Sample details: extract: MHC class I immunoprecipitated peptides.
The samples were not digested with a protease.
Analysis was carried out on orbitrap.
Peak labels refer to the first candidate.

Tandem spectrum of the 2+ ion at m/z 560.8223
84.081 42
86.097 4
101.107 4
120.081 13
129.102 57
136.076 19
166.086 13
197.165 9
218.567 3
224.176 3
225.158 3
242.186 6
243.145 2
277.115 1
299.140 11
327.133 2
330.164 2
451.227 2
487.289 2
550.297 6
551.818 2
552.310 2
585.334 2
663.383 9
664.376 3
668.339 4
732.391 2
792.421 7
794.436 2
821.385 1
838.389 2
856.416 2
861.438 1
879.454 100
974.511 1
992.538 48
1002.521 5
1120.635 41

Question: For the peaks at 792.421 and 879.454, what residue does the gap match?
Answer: Between the peaks lies a gap of 87.033, matching serine (S), for which the residue mass is 87.032.

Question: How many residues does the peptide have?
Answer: The peptide is 9 residues long.

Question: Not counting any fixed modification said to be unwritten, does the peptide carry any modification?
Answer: No, none.

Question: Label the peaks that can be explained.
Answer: y1 +F = 166.086, y3 +RE = 451.227, y4 +V = 550.297, y5 +I = 663.383, y6 +E = 792.421, y7 +S = 879.454, y8 +L = 992.538, b2 +KL = 242.186, y2-H2O = 277.115, y7-H2O = 861.438, b2-H2O = 224.176, b2-NH3 = 225.158, a1 = 101.107, precursor-H2O^2 = 551.818, precursor-NH3^2 = 552.310, precursor = 1120.635, internal LSE = 330.164, immonium K-NH3 = 84.081, immonium L/I = 86.097, immonium F = 120.081

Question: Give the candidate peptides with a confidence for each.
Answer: KLSEIVREF
Estimated confidence: 99%

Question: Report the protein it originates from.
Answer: SWI/SNF-related matrix-associated actin-dependent regulator of chromatin subfamily A member 5 (SMARCA5, O60264), residues 319 to 327 (shared; other genes: 1).

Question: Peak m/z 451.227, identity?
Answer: The peak at m/z 451.227 is y3: the last 3 residues (REF), charge 1+.

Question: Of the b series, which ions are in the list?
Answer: b2.

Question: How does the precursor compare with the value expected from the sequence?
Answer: Calc. m/z 560.8217, error +1.1 ppm.